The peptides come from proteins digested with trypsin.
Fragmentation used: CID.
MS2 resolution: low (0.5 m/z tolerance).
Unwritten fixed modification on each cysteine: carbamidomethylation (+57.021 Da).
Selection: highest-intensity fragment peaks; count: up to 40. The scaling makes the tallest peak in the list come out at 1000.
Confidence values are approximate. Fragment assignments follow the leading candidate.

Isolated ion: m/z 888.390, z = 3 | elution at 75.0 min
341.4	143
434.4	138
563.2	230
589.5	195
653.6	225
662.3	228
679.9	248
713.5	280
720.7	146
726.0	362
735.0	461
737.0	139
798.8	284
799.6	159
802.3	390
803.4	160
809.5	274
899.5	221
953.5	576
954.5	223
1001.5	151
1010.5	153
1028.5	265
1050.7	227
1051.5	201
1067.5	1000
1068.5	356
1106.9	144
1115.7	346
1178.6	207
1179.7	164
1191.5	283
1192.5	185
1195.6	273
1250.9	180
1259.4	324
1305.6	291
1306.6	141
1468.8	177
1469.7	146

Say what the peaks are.
434.4 [y4], 563.2 [y5 +E], 662.3 [y6 +V], 953.5 [y9 +SGM(ox)], 1067.5 [y10 +N], 1195.6 [y11 +Q], 679.9 [y12 2+ +Y], 737.0 [y13 2+ +N], 713.5 [b6], 899.5 [b8 +AD], 1028.5 [b9 +E], 1191.5 [b10 +Y], 1305.6 [b11 +N], 653.6 [b11 2+], 1468.8 [b12 +Y], 735.0 [b12 2+], 798.8 [b13 2+ +Q], 1001.5 [b17 2+], 1115.7 [b19 2+ +VE], 1259.4 [b22 2+ +EGT], 1178.6 [y11-NH3], 589.5 [y11-H2O 2+], 1010.5 [b9-H2O], 726.0 [b12-H2O 2+], 809.5 [y7 or y14-H2O 2+], 954.5 [y9 iso1], 1068.5 [y10 iso1], 1179.7 [y11-NH3 iso1], 1192.5 [b10 iso1], 1306.6 [b11 iso1], 1469.7 [b12 iso1]

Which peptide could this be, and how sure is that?
* EARQDIADEYNYQNSGM(ox)VEEGTK (99%)

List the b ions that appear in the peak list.
b6, b8, b9, b10, b11, b12, b13, b17, b19 and b22.

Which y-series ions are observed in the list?
y4, y5, y6, y9, y10, y11, y12 and y13.

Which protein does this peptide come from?
Penicillin-binding protein activator LpoB (B9G79_17215, A0A1Z3NCI4, Bdellovibrio bacteriovorus), residues 112 to 134.

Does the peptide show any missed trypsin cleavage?
Missed cleavage count: 1; located after R3.